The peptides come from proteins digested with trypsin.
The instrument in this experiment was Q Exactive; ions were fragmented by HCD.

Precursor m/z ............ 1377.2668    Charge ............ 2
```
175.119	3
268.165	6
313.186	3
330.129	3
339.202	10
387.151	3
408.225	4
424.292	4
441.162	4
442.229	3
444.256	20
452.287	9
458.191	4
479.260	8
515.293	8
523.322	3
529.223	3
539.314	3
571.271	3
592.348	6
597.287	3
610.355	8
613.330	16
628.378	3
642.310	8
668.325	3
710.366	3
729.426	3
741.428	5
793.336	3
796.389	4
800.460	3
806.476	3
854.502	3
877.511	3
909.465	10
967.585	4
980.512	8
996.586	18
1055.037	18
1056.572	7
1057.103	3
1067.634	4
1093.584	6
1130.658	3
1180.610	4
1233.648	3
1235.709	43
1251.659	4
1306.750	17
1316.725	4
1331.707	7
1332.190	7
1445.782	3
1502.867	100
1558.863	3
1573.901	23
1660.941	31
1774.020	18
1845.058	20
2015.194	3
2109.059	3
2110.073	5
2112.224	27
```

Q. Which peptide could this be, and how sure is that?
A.
  LAQEEAPGLALSAPVAPAAPVATLAPATR (confidence 99%)

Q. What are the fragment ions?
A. 175.119 -> y1 | 268.165 -> int(PGL) | 313.186 -> b3 | 330.129 -> int(EEA) | 339.202 -> int(APGL) | 387.151 -> int(QEE) | 442.229 -> b4 | 444.256 -> y4 | 452.287 -> int(PGLAL) | 458.191 -> int(AQEE) | 515.293 -> y5 | 571.271 -> b5 | 628.378 -> y6 | 642.310 -> b6 | 729.426 -> y7 | 796.389 -> b8 | 800.460 -> y8 | 909.465 -> b9 | 980.512 -> b10 | 996.586 -> y10 | 1067.634 -> y11 | 1093.584 -> b11 | 1180.610 -> b12 | 1233.648 -> b13-H2O | 1235.709 -> y13 | 1251.659 -> b13 | 1306.750 -> y14 | 1502.867 -> y16 | 1573.901 -> y17 | 1660.941 -> y18 | 1774.020 -> y19 | 1845.058 -> y20 | 2112.224 -> y23

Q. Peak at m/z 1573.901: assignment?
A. The peak at m/z 1573.901 belongs to y17, i.e. the last 17 residues (APVAPAAPVATLAPATR), charge 1+.

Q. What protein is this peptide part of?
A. Calmodulin regulated spectrin-associated protein family, member 3 (Camsap3, A0A8I6AHT4), residues 965 to 993.